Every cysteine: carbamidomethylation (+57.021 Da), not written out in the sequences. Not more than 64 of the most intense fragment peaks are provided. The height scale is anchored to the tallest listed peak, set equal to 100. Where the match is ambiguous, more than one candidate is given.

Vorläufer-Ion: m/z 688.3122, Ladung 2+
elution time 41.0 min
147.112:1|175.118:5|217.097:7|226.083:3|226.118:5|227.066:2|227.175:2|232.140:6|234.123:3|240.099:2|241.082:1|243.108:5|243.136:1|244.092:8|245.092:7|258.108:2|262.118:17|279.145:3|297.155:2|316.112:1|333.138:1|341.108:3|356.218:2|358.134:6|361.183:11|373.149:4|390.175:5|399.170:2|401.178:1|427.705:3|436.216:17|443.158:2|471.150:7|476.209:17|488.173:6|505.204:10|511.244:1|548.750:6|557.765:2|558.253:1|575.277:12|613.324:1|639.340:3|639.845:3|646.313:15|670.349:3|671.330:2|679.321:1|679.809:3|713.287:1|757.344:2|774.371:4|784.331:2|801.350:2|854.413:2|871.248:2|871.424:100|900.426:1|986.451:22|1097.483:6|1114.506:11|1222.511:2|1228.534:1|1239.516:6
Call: FNQDPQAVDEGR, almost certain, 99%
Molecular formula: C57H86N18O22; Calculated mass: 1374.6164 Da; Explained intensity: 81%; Cleavages seen: 10 of 11; Protein match: Arginyl-tRNA--protein transferase 1 (Ate1, A0A8C2MA08); Location: 497-508; Protein's organism: Cricetulus griseus
Assignments: 175.12 = y(1), 232.14 = y(2), 361.18 = y(3), 476.21 = y(4), 575.28 = y(5), 646.31 = y(6), 774.37 = y(7), 871.42 = y(8), 436.22 = y(8) 2+, 986.45 = y(9), 1114.51 = y(10), 262.12 = b(2), 390.18 = b(3), 505.20 = b(4), 801.35 = b(7), 900.43 = b(8), 558.25 = y(5)-NH3, 757.34 = y(7)-NH3, 427.71 = y(8)-NH3 2+, 1097.48 = y(10)-NH3, 548.75 = y(10)-H2O 2+, 245.09 = b(2)-NH3, 373.15 = b(3)-NH3, 488.17 = b(4)-NH3, 713.29 = b(6)-NH3, 784.33 = b(7)-NH3, 234.12 = a(2), 226.12 = internal-PQ, 243.11 = internal-NQ, 244.09 = internal-QD, 297.16 = internal-PQA, 358.13 = internal-NQD

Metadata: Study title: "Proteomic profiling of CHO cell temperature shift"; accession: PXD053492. Species sampled: Cricetulus griseus. Conditions of this sample: strain: CHO-K1 (monoclonal antibody producing); material: cells; medium: SFM-II; treatment: temperature shift to 31 °C. Proteolytic enzyme: trypsin. Spectra were recorded on Orbitrap Eclipse using HCD fragmentation.